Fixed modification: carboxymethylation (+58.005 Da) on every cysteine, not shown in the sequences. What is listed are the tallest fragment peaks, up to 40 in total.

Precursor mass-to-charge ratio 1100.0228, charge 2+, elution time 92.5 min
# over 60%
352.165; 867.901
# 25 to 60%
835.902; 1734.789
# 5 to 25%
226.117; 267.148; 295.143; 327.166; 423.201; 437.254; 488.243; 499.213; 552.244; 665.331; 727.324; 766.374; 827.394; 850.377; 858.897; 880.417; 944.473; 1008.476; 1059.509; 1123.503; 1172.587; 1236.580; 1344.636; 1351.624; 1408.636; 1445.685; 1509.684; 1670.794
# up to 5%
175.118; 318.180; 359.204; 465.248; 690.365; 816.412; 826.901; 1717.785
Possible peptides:
1. FFGLPQTGDLDQNTIETM[+15.9949]R | 0.99
Modifications: oxidation on M18
Precursor mass error: -0.2 ppm
Cleavages seen: 15 of 18
Source protein: 72 kDa type IV collagenase (MMP2, P08253)
Protein's organism: Homo sapiens
Observed mass: 2198.031 Da
Peaks accounted for: y1 175.118, int. PQ 226.117, a2 267.148, b2 295.143, int. FGL 318.180, int. PQT 327.166, b3 352.165, y3-CH4SO 359.204, y3 423.201, a4 437.254, b4 465.248, y4-CH4SO 488.243, int. PQTGD 499.213, y4 552.244, y5 665.331, b6 690.365, y6 766.374, y15-CH4SO++ 835.902, y15-H2O++ 858.897, y15++ 867.901, y7 880.417, y8-CH4SO 944.473, y8 1008.476, b10-NH3 1059.509, y9 1123.503, y10-CH4SO 1172.587, y10 1236.580, y12-CH4SO 1344.636, y11 1351.624, y12 1408.636, y13-CH4SO 1445.685, y13 1509.684, y15-CH4SO 1670.794, y15 1734.789

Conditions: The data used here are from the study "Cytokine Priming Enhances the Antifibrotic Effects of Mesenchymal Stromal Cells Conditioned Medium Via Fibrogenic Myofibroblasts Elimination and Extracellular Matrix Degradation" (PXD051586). The sample comes from Homo sapiens. Recorded for this sample: strain: adipose-derived mesenchymal stromal cells; material: conditioned medium; treatment: none (resting); extract: proteins retained on 3 kDa filter. Cleaved with trypsin. Analysis was carried out on Orbitrap Fusion.